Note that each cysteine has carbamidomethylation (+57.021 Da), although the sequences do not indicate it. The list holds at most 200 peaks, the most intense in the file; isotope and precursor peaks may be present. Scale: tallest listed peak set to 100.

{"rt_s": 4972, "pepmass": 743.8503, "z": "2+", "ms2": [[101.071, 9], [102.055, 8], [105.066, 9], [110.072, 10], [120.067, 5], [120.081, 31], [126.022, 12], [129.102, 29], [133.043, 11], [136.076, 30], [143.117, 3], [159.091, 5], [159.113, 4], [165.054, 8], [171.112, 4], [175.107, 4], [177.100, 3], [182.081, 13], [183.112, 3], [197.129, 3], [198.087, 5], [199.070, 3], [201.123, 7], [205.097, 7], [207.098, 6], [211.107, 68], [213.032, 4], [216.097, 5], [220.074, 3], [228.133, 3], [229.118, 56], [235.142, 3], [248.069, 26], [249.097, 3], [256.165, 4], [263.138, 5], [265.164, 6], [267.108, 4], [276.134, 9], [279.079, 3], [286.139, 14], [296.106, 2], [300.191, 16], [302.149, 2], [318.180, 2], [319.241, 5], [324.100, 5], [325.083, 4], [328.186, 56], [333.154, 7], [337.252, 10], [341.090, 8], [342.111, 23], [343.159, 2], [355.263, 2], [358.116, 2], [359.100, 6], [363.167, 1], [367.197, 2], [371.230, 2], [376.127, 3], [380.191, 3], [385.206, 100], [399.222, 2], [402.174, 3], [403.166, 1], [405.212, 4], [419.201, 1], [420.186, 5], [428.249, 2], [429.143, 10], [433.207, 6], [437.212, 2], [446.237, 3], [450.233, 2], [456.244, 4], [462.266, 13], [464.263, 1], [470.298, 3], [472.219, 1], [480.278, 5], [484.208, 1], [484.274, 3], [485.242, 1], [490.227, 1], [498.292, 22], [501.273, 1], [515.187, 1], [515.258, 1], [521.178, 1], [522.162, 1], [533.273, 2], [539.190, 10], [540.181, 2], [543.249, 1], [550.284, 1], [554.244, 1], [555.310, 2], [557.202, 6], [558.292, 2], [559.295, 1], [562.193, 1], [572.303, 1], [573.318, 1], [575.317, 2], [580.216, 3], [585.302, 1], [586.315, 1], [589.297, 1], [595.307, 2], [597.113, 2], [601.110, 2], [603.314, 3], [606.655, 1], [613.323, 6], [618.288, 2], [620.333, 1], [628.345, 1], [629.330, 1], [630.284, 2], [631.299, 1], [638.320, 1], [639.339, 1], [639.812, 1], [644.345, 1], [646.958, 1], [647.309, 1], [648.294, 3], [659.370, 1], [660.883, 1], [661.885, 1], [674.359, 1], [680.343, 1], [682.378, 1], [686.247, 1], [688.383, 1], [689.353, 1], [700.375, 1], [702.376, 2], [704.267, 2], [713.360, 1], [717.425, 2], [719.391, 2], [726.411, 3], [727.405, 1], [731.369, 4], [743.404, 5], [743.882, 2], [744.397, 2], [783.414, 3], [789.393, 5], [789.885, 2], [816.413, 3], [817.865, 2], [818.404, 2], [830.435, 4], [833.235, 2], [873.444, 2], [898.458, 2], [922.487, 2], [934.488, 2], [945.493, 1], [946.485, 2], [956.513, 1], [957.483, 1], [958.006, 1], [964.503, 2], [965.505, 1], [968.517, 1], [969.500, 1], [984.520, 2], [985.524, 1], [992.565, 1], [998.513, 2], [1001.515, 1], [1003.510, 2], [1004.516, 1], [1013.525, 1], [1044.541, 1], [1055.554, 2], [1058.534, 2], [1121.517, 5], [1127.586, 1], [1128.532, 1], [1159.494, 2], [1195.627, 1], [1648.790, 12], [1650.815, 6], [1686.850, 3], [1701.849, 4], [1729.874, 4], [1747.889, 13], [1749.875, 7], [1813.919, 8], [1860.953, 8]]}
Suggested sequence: [Acetyl]-SVVGIDLGFQSCY
How sure: high
PTMs: acetylation on the N-terminus; Formula: C66H99N15O22S; Error: +3.4 ppm; Bonds covered: 10 of 12; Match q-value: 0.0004; From protein: Heat shock 70 kDa protein 4 (Hspa4, Q61316); Measured neutral mass: 1485.686 Da
Labelled peaks:
385.206 b4
211.107 b2-H2O
229.118 b2
328.186 b3
120.081 imm(F)
136.076 imm(Y)
248.069 internal-SC
342.111 y2
498.292 b5
300.191 a3
286.139 internal-GID
182.081 y1
133.043 imm(C(cam))
429.143 y3
539.190 y4-H2O
101.071 imm(Q)
276.134 internal-FQ
102.055 a1
205.097 internal-GF
201.123 a2
333.154 internal-GFQ
557.202 y4
433.207 internal-DLGF
613.323 b6
216.097 internal-QS
324.100 y2-H2O
480.278 b5-H2O
420.186 internal-GFQS
198.087 internal-QS-H2O
256.165 internal-VVG
171.112 internal-GI
446.237 internal-LGFQ
783.414 b8
143.117 internal-GI-CO
177.100 internal-GF-CO
220.074 internal-SC-CO
470.298 a5
376.127 internal-QSC
358.116 internal-QSC-H2O
367.197 b4-H2O
399.222 internal-GIDL
595.307 b6-H2O
540.181 y4-NH3
1159.494 y10
318.180 internal-LGF
704.267 y5
363.167 internal-FQS

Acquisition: Organism(s): Mus musculus. Enzyme field: none; sample not digested. Instrument of acquisition: Q Exactive.